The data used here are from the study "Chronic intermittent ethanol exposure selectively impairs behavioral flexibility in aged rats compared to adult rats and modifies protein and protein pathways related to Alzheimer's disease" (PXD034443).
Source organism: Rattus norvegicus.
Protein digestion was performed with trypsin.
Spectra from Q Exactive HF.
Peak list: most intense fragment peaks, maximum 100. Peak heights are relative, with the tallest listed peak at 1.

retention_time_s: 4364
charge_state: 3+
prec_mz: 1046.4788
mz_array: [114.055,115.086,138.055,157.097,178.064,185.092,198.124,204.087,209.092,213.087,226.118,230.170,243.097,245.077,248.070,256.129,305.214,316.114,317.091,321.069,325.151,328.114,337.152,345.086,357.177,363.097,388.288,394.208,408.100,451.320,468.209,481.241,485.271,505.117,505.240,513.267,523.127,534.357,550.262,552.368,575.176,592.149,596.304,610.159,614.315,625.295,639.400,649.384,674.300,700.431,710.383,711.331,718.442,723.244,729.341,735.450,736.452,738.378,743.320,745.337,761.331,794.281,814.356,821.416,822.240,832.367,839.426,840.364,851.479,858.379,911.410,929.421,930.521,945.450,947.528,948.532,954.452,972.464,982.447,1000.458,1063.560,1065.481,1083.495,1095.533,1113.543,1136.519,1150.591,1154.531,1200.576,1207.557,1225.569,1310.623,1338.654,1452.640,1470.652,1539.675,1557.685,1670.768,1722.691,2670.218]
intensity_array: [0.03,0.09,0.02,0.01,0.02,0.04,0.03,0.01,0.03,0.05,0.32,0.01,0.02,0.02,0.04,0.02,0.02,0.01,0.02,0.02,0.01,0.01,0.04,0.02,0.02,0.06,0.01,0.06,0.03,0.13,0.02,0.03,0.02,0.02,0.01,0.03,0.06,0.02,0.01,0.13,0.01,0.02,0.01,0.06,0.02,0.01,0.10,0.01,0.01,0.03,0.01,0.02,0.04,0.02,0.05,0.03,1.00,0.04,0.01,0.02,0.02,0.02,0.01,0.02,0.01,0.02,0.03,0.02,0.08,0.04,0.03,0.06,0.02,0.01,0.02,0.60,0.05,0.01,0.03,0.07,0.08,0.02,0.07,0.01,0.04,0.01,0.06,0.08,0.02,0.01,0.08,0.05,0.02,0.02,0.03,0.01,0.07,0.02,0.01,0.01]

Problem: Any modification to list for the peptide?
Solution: Yes. Reportable: acetylation on the N-terminus, carbamidomethylation on C18, carbamidomethylation on C19 and a TMTpro tag on K27.

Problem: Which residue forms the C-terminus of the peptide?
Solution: The residue is lysine (K).

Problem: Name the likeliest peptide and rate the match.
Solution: (ac)-AEPQPASSGLTDEAALSC(cam)C(cam)SDPDPSTK(tmtpro) - 99%

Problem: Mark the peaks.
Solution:
m/z 736.45: y4
m/z 948.53: y6
m/z 226.12: int PQ
m/z 552.37: y2
m/z 451.32: y1
m/z 639.40: y3
m/z 851.48: y5
m/z 1063.56: y7
m/z 1557.69: y11
m/z 1150.59: y8
m/z 394.21: int PQPA
m/z 523.13: int C(cam)C(cam)SD
m/z 363.10: int C(cam)SD
m/z 213.09: int DP
m/z 1310.62: y9
m/z 718.44: y4-H2O
m/z 185.09: int PS
m/z 248.07: int SC(cam)
m/z 1470.65: y10
m/z 198.12: int PQ-CO
m/z 408.10: int SC(cam)C(cam)
m/z 513.27: int PASSGL
m/z 481.24: int PQPAS
m/z 114.06: b1
m/z 321.07: int C(cam)C(cam)
m/z 930.52: y6-H2O
m/z 345.09: int C(cam)SD-H2O
m/z 256.13: int PAS
m/z 1670.77: y12
m/z 243.10: b2
m/z 534.36: y2-H2O
m/z 468.21: b4
m/z 1452.64: y10-H2O
m/z 305.21: intact tag
m/z 245.08: int DE
m/z 2670.22: y23
m/z 328.11: int DPD
m/z 157.10: int PS-CO
m/z 316.11: int DEA
m/z 1539.68: y11-H2O

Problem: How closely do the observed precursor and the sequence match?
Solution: The theoretical value, m/z 1046.4785, yields a relative error of +0.3 ppm.

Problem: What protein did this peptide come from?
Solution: Lactoylglutathione lyase (Glo1, Q6P7Q4), residues 2 to 28.

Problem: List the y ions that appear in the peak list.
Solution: y1, y2, y3, y4, y5, y6, y7, y8, y9, y10, y11, y12 and y23.

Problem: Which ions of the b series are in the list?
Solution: b1, b2 and b4.